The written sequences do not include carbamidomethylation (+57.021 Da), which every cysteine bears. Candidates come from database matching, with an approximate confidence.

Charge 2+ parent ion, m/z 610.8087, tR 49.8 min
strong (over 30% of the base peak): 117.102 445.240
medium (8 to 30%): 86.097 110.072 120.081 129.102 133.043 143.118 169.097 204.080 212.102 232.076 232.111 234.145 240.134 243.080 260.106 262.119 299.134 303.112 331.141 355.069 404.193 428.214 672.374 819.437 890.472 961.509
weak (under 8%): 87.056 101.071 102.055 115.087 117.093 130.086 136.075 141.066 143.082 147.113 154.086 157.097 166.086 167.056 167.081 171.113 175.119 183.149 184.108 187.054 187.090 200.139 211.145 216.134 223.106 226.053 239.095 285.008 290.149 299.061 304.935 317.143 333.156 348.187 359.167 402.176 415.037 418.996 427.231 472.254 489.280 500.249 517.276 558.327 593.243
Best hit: VCAAFNIPNSK - secure
Modified residues: only the fixed ones; Monoisotopic mass: 1219.6019 Da; Explained intensity: 67%; Backbone bonds with an ion: 9 of 10; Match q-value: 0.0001; Source protein: Alpha-macroglobulin receptor-binding domain-containing protein (DPMN_108714, A0A9D4K9B6); Position in protein: 204-214; Organism: Dreissena polymorpha; Measured neutral mass: 1219.603 Da
Peak labels: 445.240 -> y4; 260.106 -> b2; 303.112 -> int(CAA); 961.509 -> y9; 129.102 -> y1-H2O; 331.141 -> b3; 890.472 -> y8; 86.097 -> L/I immonium; 204.080 -> int(CA-CO); 120.081 -> F immonium; 232.111 -> a2; 819.437 -> y7; 234.145 -> y2; 212.102 -> int(PN); 232.076 -> int(CA); 299.134 -> int(PNS); 262.119 -> int(FN); 428.214 -> y4-NH3; 133.043 -> C(cam) immonium; 672.374 -> y6; 404.193 -> int(AAFN); 558.327 -> y5; 333.156 -> int(AFN); 427.231 -> y4-H2O; 348.187 -> y3; 147.113 -> y1; 87.056 -> N immonium; 216.134 -> y2-H2O; 130.086 -> y1-NH3; 184.108 -> int(PN-CO); 143.082 -> int(AA); 211.145 -> int(IP); 472.254 -> y9-H2O++; 115.087 -> int(AA-CO); 290.149 -> int(AAF); 402.176 -> b4; 183.149 -> int(IP-CO)

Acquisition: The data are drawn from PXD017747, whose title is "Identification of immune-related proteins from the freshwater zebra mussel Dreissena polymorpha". This sample is of Dreissena polymorpha origin. The proteins underwent trypsin digestion. Instrument | Q Exactive HF.